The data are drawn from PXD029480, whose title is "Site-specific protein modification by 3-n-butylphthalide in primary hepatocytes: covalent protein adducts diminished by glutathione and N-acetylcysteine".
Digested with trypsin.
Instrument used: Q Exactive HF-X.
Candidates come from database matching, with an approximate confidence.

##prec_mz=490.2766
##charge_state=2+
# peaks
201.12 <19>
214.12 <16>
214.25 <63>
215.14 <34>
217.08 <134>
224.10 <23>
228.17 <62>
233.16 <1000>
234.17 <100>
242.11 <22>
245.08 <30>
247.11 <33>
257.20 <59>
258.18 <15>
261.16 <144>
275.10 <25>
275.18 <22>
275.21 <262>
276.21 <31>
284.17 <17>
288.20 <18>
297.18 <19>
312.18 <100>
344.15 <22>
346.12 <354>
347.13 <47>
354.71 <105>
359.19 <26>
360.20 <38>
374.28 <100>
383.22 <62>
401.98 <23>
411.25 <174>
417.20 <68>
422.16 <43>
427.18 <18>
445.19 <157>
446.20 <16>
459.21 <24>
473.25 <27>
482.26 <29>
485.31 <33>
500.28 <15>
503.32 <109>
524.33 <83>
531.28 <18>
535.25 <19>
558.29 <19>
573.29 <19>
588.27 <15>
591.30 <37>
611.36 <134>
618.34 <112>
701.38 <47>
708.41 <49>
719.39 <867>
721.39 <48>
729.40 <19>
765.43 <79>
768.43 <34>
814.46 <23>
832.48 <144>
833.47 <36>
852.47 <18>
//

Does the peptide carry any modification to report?
No, none to report.

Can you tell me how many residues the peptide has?
8 residues.

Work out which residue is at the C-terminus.
Lysine, symbol K.

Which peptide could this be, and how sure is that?
FITDEVKK, firm

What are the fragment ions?
257.20 → y2-H2O
258.18 → y2-NH3
261.16 → b2
275.21 → y2
360.20 → y6++
374.28 → y3
445.19 → int. TDEV
459.21 → int. ITDE
485.31 → y4-H2O
503.32 → y4
588.27 → b5-H2O
618.34 → y5
701.38 → y6-H2O
719.39 → y6
814.46 → y7-H2O
832.48 → y7

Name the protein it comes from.
Microsomal triglyceride transfer protein large subunit (Mttp, D4A1W8), residues 515 to 522.

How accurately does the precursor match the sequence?
We calculate m/z 490.2766, so the error is +0.1 ppm.

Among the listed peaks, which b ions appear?
b2.